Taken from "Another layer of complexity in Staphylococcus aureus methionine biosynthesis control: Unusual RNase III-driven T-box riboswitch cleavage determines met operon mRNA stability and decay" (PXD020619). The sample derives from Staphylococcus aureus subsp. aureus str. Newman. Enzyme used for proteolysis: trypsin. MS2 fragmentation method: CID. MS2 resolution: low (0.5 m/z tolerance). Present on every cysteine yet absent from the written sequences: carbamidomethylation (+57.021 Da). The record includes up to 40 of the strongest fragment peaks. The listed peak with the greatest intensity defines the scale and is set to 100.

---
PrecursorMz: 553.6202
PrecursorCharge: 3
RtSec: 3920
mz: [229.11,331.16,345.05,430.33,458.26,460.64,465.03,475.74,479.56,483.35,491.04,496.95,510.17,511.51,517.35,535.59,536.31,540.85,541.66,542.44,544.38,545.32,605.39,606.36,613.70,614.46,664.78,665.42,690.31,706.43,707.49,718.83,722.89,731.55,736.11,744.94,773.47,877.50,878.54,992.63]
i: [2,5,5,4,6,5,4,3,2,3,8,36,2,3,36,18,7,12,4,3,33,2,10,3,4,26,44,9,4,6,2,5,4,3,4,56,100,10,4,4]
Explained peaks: 773.47 [y14^2+] | 744.94 [y13^2+] | 664.78 [y12^2+] | 496.95 [y13^3+] | 614.46 [y11^2+] | 540.85 [y10^2+] | 605.39 [y11-H2O^2+] | 331.16 [b3]
Proposed peptide: IGCTFCASTLGGLK[+8.0142]R[+10.0083], probability 99%
Modifications: a heavy SILAC label on K14 and a heavy SILAC label on R15
Calculated mass: 1657.8399 Da
Error: -0.7 ppm
Cleavages seen: 5 of 14
Source protein: Probable dual-specificity RNA methyltransferase RlmN (rlmN, A6QGB8)
Measured neutral mass: 1657.839 Da
Residues whose order the peaks leave open: C6-R15